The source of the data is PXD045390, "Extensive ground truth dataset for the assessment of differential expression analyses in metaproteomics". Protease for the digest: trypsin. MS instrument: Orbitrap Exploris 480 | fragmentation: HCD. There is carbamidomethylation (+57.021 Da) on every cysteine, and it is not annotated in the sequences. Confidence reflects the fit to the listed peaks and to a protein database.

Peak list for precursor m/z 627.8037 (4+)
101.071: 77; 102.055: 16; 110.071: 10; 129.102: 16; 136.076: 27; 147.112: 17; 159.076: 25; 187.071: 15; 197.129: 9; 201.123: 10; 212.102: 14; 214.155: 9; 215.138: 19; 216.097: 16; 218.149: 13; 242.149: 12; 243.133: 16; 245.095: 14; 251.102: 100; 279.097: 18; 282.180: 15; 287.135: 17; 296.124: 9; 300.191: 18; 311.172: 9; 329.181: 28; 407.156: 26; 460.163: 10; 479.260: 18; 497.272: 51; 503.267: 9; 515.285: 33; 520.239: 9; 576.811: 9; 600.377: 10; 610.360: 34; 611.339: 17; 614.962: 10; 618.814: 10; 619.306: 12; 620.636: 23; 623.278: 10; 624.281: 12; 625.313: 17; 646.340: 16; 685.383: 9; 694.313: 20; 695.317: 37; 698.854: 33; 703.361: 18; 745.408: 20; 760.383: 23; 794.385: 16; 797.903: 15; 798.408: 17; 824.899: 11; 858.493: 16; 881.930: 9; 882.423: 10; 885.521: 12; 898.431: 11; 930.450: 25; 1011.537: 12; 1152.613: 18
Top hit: DYQLEPNENGVTHLHGGSDNIAK - high
Mods: none
Molecular formula: C106H162N32O39
Matched intensity: 39%
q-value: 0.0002
Neutral mass: 2507.186 Da
Peak annotations: Q immonium 101.071; E immonium 102.055; H immonium 110.071; y1-18 129.102; Y immonium 136.076; y1 147.112; y2-17 201.123; y2 218.149; a2 251.102; b2 279.097; b3 407.156; b4 520.239; y18^3+ 620.636; y12^2+ 625.313; y14^2+ 703.361; y15^2+ 760.383; y16^2+ 824.899; y17^2+ 881.930; y9 898.431; y18^2+ 930.450